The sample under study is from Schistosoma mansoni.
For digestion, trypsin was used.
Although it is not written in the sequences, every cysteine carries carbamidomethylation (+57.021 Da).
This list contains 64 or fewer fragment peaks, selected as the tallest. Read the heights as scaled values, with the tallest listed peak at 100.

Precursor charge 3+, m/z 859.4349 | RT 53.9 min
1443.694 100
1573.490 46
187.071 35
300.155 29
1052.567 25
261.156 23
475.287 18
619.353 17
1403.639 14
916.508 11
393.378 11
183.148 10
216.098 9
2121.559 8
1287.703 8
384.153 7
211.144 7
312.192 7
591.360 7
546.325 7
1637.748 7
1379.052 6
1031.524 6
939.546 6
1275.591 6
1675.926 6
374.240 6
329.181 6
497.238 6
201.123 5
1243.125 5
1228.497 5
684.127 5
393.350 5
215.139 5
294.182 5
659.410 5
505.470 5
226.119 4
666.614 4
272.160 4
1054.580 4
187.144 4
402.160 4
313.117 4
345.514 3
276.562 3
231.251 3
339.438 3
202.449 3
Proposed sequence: DAISQPITIGHPEDADEQLATLNK
Match probability: 90%
Modified residues: none
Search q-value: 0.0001
Neutral mass: 2575.283 Da
Stretches of unproven order: D1-A2, S4-H11, P12-D16, E17-Q18, N23-K24
Ion assignments:
261.16,y_2
374.24,y_3
475.29,y_4
546.33,y_5
659.41,y_6
916.51,y_8
1443.69,y_13
187.07,b_2
300.16,b_3
497.24,b_5-H2O
272.16,a_3
183.15,internal PI-CO
187.14,internal IT-CO
201.12,internal IS
211.14,internal PI
215.14,internal IT
216.10,internal SQ
226.12,internal QP
294.18,internal PIT-H2O
312.19,internal PIT
329.18,internal ISQ
619.35,internal PITIGH